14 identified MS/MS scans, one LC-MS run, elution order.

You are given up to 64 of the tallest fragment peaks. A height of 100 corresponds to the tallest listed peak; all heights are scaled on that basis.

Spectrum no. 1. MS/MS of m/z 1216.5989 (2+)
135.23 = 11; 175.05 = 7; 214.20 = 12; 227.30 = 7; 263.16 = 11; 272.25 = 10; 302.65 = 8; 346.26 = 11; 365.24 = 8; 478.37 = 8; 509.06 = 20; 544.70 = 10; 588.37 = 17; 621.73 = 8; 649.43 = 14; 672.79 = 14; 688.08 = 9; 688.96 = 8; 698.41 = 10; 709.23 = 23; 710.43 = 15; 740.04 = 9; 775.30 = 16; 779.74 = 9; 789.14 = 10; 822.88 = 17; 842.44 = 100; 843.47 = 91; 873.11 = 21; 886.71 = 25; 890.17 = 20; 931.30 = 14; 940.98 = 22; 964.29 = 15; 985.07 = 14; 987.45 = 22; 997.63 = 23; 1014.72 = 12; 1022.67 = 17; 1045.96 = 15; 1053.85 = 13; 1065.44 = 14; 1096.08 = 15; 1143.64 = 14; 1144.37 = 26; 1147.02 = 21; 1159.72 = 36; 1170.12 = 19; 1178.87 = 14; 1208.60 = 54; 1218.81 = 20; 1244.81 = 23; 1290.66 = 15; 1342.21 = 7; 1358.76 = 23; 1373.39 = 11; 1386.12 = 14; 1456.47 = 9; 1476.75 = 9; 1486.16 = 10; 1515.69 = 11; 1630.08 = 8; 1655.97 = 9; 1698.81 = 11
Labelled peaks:
873.11  y15 2+
588.37  y5
1143.64  b20 2+
1515.69  b13 or y13
346.26  y3
688.08  b6
Plausible peptides:
1. SQEVEDKTRANEQLTDELAQK 0.90

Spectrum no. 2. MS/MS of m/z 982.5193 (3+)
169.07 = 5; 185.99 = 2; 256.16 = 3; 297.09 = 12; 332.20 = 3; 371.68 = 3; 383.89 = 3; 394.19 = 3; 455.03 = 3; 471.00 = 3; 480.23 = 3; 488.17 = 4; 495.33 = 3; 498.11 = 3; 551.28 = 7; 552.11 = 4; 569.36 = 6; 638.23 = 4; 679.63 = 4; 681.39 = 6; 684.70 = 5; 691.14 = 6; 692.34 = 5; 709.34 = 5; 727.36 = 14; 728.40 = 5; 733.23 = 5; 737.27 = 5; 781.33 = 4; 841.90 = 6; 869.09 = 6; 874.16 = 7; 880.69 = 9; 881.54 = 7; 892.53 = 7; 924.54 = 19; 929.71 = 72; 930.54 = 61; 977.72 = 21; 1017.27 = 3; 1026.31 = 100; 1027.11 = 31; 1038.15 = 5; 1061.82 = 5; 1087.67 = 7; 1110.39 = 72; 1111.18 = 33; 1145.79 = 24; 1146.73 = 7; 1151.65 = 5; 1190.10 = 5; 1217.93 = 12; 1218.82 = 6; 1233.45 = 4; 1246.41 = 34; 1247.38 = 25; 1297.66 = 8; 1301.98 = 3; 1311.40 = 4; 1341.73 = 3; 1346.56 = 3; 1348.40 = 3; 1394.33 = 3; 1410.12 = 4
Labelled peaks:
1026.31  y18 2+
1110.39  y20 2+
1246.41  y24 2+
1145.79  y21 2+
977.72  y17 2+
727.36  b9
1217.93  y23 2+
880.69  y15 2+
551.28  b7-H2O
569.36  b7
709.34  b9-H2O
728.40  b9 iso1
1061.82  y19 2+
638.23  b8-H2O
256.16  b3
1394.33  y27 2+
Plausible peptides:
1. SAPAQGGSAPAPPPPPTHTVQHEGFLLRK 0.90

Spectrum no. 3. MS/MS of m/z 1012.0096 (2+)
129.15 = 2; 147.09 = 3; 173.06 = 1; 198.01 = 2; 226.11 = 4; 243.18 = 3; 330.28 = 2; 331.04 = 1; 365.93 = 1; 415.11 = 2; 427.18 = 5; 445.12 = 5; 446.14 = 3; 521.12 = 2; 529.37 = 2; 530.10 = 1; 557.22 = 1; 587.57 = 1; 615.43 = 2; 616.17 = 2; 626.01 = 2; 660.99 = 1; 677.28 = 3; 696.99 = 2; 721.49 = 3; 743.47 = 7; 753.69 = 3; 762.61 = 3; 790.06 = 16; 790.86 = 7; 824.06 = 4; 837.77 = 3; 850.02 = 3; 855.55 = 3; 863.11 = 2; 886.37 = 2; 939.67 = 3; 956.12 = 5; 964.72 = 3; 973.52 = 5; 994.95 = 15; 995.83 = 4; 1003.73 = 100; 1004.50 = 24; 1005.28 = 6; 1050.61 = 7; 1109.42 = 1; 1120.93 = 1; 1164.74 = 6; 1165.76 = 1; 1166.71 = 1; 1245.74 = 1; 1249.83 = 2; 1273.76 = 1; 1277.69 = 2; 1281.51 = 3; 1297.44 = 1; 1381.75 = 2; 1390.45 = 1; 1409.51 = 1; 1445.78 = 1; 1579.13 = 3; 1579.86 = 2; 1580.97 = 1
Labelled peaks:
790.06  y14 2+
743.47  y6
1050.61  y9
1164.74  y10
427.18  b4-H2O
445.12  b4
973.52  b9
226.11  b2-NH3
147.09  y1
243.18  b2
1165.76  y10 iso1
Plausible peptides:
1. QNSDPTSENPPLPTRIEK 0.90

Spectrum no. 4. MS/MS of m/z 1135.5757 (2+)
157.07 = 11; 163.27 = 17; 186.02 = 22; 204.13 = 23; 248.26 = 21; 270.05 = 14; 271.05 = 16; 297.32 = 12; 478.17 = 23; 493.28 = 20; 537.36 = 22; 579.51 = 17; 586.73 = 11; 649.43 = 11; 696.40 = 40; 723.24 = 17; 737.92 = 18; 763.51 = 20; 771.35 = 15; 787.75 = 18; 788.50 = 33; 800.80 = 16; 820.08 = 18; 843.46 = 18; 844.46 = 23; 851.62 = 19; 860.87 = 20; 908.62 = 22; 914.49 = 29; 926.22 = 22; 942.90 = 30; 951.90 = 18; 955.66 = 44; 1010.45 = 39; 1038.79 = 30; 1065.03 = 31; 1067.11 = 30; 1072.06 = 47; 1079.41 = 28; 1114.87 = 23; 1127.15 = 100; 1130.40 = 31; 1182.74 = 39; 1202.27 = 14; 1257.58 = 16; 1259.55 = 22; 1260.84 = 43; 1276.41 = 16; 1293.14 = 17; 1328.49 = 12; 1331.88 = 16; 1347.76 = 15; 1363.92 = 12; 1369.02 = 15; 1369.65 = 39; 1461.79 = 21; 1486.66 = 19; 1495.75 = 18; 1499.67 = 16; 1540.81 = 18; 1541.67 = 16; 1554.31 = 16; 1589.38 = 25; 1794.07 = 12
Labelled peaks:
696.40  b6-NH3
478.17  y4
908.62  b8-H2O
248.26  y2
843.46  y7
1540.81  b14
1257.58  b11
1541.67  b14 iso1
Plausible peptides:
1. KERVEAVNMAEGIIHDTETK 0.90

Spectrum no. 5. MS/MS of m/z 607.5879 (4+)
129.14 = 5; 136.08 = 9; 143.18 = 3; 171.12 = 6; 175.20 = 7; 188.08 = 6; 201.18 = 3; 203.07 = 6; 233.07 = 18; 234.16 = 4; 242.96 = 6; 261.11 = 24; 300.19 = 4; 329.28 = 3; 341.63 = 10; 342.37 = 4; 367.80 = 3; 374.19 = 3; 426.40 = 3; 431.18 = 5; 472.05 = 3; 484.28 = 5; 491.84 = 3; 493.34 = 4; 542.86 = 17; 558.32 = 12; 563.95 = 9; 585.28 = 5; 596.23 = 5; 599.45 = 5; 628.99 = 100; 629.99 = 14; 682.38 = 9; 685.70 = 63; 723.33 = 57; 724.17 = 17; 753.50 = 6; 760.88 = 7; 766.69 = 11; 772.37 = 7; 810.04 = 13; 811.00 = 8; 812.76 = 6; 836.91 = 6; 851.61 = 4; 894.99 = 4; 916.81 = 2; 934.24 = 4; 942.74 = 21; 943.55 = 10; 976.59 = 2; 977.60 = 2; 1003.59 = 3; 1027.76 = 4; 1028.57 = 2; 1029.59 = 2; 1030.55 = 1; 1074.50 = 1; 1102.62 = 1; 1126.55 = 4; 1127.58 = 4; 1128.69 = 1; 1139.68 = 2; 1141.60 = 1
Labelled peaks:
628.99  y16 3+
685.70  y18 3+
723.33  y19 3+
261.11  b2
942.74  y16 2+
233.07  a2
558.32  y14 3+
175.20  y1
484.28  y4
431.18  b4
1027.76  y18 2+
367.80  y6 2+
374.19  b3
329.28  y3-H2O
Plausible peptides:
1. MEIGLPDEKGRLQILHIHTAR 0.99

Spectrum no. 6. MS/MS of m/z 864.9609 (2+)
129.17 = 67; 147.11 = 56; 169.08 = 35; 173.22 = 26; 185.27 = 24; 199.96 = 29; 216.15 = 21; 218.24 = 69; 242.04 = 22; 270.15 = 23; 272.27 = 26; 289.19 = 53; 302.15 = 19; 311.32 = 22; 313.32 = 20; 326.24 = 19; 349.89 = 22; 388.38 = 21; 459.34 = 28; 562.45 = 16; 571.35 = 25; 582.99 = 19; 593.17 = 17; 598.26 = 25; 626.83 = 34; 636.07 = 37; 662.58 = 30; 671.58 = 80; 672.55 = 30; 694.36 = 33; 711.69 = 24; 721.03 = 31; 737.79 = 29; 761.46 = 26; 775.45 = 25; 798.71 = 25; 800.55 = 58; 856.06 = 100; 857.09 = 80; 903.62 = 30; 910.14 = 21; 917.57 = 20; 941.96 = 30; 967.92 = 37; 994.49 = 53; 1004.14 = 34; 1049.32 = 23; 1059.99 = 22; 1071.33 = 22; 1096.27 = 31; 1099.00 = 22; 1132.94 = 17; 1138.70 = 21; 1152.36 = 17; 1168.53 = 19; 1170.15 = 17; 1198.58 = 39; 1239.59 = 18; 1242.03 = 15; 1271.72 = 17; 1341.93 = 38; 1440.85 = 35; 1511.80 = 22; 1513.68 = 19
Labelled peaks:
856.06  prec-H2O 2+
671.58  b12 2+
218.24  y2
129.17  y1-H2O
800.55  y15 2+
147.11  y1
289.19  y3
1341.93  b12
636.07  b11 2+
1440.85  b13
721.03  b13 2+
459.34  y5
272.27  y3-NH3
598.26  b5
571.35  y6-NH3 or b10 2+
1511.80  b14
388.38  y4
917.57  y9
Plausible peptides:
1. ELRAQVDDLTEAVAAK 0.98

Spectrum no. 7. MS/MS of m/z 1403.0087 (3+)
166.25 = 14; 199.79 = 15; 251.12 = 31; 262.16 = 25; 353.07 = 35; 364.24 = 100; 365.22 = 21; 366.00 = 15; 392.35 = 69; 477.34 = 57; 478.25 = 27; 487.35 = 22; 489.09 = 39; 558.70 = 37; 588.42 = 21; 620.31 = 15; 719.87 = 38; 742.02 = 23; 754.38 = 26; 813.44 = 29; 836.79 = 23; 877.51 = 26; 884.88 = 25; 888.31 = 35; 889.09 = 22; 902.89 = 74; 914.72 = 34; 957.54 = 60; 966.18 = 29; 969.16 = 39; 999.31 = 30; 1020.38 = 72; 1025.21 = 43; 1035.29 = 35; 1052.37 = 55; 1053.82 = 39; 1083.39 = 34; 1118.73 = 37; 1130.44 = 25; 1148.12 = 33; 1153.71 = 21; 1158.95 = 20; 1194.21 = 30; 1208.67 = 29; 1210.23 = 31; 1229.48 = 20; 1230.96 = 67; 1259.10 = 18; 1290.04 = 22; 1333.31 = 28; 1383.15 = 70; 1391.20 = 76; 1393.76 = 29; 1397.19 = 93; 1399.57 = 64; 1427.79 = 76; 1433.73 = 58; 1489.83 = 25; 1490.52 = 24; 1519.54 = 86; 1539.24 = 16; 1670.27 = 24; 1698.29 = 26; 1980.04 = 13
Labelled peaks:
364.24  b3
1397.19  prec-H2O 3+
1427.79  y13
477.34  b4
251.12  b2
813.44  y7
1698.29  b33 2+
262.16  y2
1489.83  b29 2+
884.88  b26 3+
742.02  b13 2+
487.35  y4
588.42  y5
365.22  b3 iso1
1153.71  b10-H2O
1229.48  y11
Plausible peptides:
1. IHLLPDLLQQSHSSSTSSTSSSPSSSQPTPTMSPQTPQDK 0.90

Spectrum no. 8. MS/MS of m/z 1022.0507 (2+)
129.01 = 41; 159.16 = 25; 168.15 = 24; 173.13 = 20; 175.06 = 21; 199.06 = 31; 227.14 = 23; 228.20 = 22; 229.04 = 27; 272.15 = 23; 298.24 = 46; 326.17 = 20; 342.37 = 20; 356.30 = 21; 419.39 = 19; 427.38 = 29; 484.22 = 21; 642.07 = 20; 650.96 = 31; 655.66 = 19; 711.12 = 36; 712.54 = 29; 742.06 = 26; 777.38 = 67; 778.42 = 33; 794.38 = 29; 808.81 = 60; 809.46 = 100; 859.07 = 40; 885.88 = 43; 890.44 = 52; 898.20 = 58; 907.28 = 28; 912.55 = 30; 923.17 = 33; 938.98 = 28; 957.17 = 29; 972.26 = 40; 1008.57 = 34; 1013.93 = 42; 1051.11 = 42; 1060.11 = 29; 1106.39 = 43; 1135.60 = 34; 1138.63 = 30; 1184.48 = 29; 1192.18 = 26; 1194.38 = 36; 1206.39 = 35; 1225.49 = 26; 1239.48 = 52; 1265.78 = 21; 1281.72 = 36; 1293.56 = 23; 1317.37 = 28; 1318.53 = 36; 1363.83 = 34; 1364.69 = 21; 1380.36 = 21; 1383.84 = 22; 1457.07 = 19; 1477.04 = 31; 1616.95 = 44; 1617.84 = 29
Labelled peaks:
777.38  y6 or b8
298.24  b3
1616.95  y14
1013.93  prec-NH3 2+
129.01  y1-H2O
711.12  y12 2+
1363.83  y11 or b13
923.17  y16 2+
199.06  b2
1138.63  b11
1617.84  y14 iso1
427.38  b4
Plausible peptides:
1. VVVEPVGPVDFQPETFRK 0.90

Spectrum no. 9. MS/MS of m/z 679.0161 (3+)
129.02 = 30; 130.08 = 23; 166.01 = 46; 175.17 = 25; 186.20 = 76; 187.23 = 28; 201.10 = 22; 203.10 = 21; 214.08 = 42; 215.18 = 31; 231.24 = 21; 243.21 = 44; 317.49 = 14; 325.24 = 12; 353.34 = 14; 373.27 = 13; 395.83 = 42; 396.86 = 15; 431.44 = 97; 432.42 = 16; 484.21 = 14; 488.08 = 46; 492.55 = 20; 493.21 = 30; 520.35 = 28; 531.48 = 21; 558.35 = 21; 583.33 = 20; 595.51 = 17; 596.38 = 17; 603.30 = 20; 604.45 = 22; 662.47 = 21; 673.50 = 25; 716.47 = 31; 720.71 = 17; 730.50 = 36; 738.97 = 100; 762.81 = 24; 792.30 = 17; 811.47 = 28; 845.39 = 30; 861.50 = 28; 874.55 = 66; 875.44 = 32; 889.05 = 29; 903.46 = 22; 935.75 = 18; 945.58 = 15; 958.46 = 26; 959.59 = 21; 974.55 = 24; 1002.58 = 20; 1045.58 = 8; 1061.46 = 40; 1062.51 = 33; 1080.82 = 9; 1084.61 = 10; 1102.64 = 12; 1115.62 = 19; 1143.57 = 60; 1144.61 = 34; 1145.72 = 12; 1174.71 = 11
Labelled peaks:
431.44  b8 2+
166.01  y1
488.08  b9 2+
395.83  b7 2+
1061.46  y9
1062.51  y9 iso1
845.39  y7
861.50  b8
974.55  b9
662.47  b6
531.48  b10 2+ or y9 2+
935.75  b17 2+
Plausible peptides:
1. KHISPVQALSEFKAMDSF 0.90

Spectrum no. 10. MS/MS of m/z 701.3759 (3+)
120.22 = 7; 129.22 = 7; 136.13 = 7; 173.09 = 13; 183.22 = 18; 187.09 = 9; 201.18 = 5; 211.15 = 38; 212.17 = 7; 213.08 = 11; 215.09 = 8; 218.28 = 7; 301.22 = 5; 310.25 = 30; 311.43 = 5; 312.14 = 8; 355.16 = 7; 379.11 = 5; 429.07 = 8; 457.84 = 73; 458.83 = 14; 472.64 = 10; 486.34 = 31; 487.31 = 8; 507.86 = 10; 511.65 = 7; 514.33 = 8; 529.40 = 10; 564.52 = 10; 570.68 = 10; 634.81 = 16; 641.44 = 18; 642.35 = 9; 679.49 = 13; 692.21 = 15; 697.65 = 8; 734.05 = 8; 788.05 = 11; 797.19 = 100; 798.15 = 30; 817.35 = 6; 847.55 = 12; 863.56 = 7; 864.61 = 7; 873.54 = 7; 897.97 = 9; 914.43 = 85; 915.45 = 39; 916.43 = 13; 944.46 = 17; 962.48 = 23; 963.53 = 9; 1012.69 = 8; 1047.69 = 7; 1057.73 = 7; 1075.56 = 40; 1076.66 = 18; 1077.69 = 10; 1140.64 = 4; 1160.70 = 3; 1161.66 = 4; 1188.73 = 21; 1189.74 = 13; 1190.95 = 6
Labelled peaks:
914.43  y8
457.84  y8 2+
1075.56  b9
915.45  y8 iso1
211.15  b2-H2O
486.34  y4
962.48  b8
1188.73  b10
1076.66  b9 iso1
944.46  b8-H2O
634.81  b11-NH3 2+ or b11-H2O 2+
1189.74  b10 iso1
570.68  y10 2+
529.40  b9-H2O 2+
963.53  b8 iso1
514.33  y9 2+
487.31  y4 iso1
817.35  y7
201.18  a2
301.22  y5 2+
1140.64  y10
Plausible peptides:
1. EVLRESFTLLPDTDPLTR 0.90

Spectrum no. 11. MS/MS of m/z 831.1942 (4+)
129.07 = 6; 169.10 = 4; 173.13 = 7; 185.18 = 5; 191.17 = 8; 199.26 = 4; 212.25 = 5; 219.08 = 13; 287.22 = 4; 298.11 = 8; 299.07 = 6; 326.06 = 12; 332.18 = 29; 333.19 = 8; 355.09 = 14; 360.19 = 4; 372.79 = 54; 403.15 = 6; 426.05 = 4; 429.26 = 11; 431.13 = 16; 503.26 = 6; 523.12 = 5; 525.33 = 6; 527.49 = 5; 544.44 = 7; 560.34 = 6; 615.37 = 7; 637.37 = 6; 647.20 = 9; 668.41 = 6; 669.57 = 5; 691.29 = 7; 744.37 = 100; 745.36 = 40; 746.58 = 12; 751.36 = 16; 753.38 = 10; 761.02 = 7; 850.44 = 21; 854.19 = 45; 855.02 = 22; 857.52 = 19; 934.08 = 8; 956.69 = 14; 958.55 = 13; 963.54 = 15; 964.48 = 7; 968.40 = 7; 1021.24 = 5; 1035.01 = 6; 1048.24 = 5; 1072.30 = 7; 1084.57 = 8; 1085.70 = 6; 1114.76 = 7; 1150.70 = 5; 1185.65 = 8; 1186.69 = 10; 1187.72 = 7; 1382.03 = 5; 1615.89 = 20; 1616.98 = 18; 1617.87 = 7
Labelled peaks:
744.37  y7
372.79  y7 2+
854.19  y17 2+
745.36  y7 iso1
332.18  b3
1615.89  b15
857.52  y8
1616.98  b15 iso1
431.13  b4
956.69  y9
219.08  b2
429.26  y8 2+
1186.69  b11
647.20  y6
191.17  a2
1185.65  y12
1084.57  y11
1187.72  b11 iso1
691.29  y14 2+
544.44  b5
615.37  b6
503.26  y4
1085.70  y11 iso1
560.34  y5
Plausible peptides:
1. AFLVIADSLQQKDGEPPMPVTGAVLPSGNTLR 0.99

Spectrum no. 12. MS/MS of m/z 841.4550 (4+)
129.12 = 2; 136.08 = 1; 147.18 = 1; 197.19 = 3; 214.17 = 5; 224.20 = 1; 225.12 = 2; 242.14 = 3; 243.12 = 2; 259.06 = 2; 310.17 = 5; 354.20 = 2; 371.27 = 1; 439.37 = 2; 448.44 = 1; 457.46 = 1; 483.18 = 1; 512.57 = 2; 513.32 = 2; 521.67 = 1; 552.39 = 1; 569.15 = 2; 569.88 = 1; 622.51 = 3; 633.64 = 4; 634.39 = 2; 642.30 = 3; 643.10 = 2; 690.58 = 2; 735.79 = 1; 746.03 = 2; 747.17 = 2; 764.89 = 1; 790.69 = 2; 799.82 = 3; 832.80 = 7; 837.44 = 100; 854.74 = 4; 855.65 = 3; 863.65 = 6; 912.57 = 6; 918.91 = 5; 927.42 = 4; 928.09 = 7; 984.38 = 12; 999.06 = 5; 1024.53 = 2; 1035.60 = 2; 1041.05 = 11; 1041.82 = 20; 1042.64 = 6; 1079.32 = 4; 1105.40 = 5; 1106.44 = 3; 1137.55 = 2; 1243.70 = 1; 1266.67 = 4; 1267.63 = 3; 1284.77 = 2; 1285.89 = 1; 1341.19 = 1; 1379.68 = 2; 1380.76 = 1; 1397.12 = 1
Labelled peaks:
984.38  y16 2+
1041.05  y17 2+
1105.40  y18 2+
214.17  a2
310.17  y2
927.42  y15 2+
1266.67  b10-NH3
242.14  b2
799.82  y13 2+
642.30  b10 2+
622.51  y10 2+
1267.63  b10-NH3 iso1
1024.53  b8-NH3
225.12  b2-NH3
Plausible peptides:
1. QLEEEQRQLEILQQQLLHEQALLLEYK 0.99

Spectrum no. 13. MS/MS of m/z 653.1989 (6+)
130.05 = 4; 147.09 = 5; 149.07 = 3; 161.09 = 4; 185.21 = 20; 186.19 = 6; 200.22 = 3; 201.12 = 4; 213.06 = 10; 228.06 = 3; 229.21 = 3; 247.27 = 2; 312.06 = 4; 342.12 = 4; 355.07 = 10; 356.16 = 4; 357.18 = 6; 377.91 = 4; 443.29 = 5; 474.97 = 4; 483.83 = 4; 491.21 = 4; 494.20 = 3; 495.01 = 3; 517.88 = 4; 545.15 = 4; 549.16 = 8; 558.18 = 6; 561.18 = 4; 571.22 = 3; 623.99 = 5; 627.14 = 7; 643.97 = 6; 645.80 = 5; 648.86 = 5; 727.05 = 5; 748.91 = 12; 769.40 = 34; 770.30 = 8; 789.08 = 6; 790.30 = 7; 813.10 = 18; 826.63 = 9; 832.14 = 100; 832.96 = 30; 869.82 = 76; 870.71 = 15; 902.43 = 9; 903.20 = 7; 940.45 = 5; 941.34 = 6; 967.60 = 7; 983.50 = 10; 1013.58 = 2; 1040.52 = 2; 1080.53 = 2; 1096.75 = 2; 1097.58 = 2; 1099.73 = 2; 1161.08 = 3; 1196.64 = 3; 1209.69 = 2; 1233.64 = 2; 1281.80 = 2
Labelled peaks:
832.14  y22 3+
869.82  y23 3+
769.40  y20 3+
813.10  y21 3+
748.91  y13 2+
983.50  b9
902.43  y24 3+
967.60  y17 2+
147.09  y1
130.05  y1-NH3
201.12  a2
1209.69  b11
Plausible peptides:
1. IDGVEQLNNILVIGMTNRPDLIDEALLRPGRLEVK 0.90

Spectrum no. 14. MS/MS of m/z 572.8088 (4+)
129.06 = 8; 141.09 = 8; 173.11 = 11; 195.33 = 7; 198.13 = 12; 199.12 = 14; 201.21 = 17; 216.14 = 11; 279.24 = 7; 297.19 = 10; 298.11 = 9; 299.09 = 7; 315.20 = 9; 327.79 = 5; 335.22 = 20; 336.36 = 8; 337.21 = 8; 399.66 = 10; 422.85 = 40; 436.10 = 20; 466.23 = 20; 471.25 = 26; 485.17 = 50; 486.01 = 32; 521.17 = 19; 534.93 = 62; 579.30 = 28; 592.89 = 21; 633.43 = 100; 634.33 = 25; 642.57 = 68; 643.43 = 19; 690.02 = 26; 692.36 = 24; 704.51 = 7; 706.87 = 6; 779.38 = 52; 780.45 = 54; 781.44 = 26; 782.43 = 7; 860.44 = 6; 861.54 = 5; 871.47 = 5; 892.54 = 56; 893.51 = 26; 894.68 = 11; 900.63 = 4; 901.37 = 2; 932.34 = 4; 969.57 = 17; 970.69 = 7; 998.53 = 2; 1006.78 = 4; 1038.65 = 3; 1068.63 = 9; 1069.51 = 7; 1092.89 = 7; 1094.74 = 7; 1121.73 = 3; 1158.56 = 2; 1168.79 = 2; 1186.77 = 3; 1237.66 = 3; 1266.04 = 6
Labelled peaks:
633.43  b11-H2O 2+
642.57  b11 2+
534.93  b9 2+
892.54  y8
779.38  y7
485.17  b8 2+
579.30  y5
690.02  b12-H2O 2+
893.51  y8 iso1
692.36  y6
335.22  y3
466.23  y4
436.10  b7 2+
969.57  b8
198.13  b3 2+
399.66  b10 3+
1068.63  b9
129.06  y1-H2O
970.69  b8 iso1
1069.51  b9 iso1
Plausible peptides:
1. HKEQSPYVVQSIISLIMGMK 0.99

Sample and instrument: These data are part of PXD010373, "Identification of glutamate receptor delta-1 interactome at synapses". Sample: Mus musculus. The sample was digested using trypsin. Spectra were recorded on Orbitrap Fusion Lumos using HCD fragmentation. MS2 resolution: low (0.5 m/z tolerance).